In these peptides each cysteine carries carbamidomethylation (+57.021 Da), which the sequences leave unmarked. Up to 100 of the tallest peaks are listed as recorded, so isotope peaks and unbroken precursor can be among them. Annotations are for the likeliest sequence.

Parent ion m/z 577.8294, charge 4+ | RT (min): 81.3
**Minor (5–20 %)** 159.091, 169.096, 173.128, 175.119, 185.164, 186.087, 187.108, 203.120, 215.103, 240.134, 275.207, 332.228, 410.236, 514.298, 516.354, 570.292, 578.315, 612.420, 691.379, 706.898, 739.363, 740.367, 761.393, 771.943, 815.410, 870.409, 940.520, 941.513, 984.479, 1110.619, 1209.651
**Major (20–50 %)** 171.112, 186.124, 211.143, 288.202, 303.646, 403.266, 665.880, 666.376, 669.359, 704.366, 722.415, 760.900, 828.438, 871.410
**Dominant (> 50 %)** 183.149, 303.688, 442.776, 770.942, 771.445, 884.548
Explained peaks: 275.207 y_2 +KK | 332.228 y_3 +G | 403.266 y_4 +A | 516.354 y_5 +I | 665.880 y_12²⁺ | 722.415 y_13²⁺ +I | 770.942 y_14²⁺ +P | 514.298 y_14³⁺ | 171.112 b_2 +GL | 570.292 b_6 | 669.359 b_7 +V | 771.445 y_14²⁺+i | 771.943 y_14²⁺+2i
Top candidate: GLANVDVVPIGEDRFPIIAGKK
Conf.: 0.90
Next best: nothing close
Modified residues: none; Monoisotopic mass: 2307.2951 Da; Mass error: -2.8 ppm; Matched intensity: 33%; Backbone bonds with an ion: 10 of 21; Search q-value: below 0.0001

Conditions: The sample was prepared from Streptococcus mutans serotype C. Experimental condition: material: cytoplasmic membrane; medium: Terleckyj defined medium; genotype: wild type. Digestion protease: trypsin. The peptides were measured on Q Exactive HF.